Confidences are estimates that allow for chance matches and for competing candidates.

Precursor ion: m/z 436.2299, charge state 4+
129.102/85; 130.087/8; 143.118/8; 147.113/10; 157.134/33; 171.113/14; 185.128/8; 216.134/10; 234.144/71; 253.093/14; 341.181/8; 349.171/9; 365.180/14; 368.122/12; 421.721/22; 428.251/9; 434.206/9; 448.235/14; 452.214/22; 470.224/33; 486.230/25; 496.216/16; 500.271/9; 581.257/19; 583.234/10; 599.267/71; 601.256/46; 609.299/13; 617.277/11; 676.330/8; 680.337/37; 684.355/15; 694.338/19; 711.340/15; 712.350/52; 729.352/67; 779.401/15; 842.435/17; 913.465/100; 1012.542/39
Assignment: ETKEELVALKDHDSK
Est. probability: 99%
Also possible: none found
Modifications: none
Elemental formula: C74H124N20O28
Precursor error: +0.6 ppm
Bond coverage: 10 of 14
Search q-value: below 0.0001
Source protein: Kinesin-like protein (SMACR_04781, A0A8S9A8R2)
Position in protein: 464-478
Residues whose order the peaks leave open: E1-E5
Peaks accounted for:
y1 +K	147.113
y2 +S	234.144
y3 +D	349.171
y4 +H	486.230
y5 +D	601.256
y6 +K	729.352
y6++	365.180
y7 +L	842.435
y7++	421.721
y8 +A	913.465
y9 +V	1012.542
b5	617.277
y1-H2O	129.102
y1-NH3	130.087
y2-H2O	216.134
y6-H2O	711.340
y8-H2O++	448.235
b3-H2O	341.181
b4-H2O	470.224
b5-H2O	599.267
b6-H2O	712.350
int(VA-CO)	143.118
int(AL-CO)	157.134
int(VA)	171.113
int(AL)	185.128
int(DH)	253.093
int(DHD)	368.122
int(ALKD)	428.251
int(KDHD)	496.216
int(KEEL)	500.271

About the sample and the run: The sample is from Sordaria macrospora. Protease: trypsin.